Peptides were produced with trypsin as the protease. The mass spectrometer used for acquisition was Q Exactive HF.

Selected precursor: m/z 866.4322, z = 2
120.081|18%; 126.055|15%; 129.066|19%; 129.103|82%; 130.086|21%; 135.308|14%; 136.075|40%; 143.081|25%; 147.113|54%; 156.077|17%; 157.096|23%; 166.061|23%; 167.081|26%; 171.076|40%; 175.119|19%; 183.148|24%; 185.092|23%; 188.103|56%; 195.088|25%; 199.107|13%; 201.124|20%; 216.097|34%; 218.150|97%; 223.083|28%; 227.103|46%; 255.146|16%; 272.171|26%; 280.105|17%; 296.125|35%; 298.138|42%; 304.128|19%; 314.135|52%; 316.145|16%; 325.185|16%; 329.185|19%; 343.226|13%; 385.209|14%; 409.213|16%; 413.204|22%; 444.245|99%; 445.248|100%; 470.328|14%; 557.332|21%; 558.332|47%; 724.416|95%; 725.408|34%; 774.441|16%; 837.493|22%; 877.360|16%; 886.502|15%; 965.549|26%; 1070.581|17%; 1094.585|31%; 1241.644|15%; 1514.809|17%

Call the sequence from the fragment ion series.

Since the precursor at m/z 866.4322 has charge 2+, its neutral mass is 1730.850 Da.

y series, read from the C-terminus, starting from water plus a proton (19.018):
y1 175.119: +156.101 = R
y2 272.171: +97.052 = P
y? 724.416: +452.245 = a gap (residues unknown)
y? 837.493: +113.077 = L/I
y? 965.549: +128.056 = Q
y? 1094.585: +129.036 = E
y? 1241.644: +147.059 = F
Delta (MH+ - last y): 490.21 = a gap (residues unknown)

b series, N-terminal end first, starting from the mass of a proton (1.007):
b1 166.061: +165.054 = H with the terminal +27.99
b2 223.083: +57.022 = G
b3 280.105: +57.022 = G

Joining the ladders at b 280.105 and y 1241.644: 211.12 = possibly N + P

Partial sequence: (+27.99)-HGG<gap 211.12>FEQL<gap 452.245>PR. Read L as L or I.

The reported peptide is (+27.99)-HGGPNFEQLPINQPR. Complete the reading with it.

Gap 211.12 -> PN (211.096)
Gap 452.245 -> PINQ (452.238)
Whole peptide: calculated 1730.849 Da, measured 1730.850.

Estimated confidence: probable, 85%
Fragment ions: 175.119 = y1; 272.171 = y2; 724.416 = y6; 837.493 = y7; 965.549 = y8; 1094.585 = y9; 1241.644 = y10; 166.061 = b1; 223.083 = b2; 280.105 = b3; 255.146 = y2-NH3; 877.360 = b8-H2O; 195.088 = a2; 325.185 = internal PIN; 120.081 = F immonium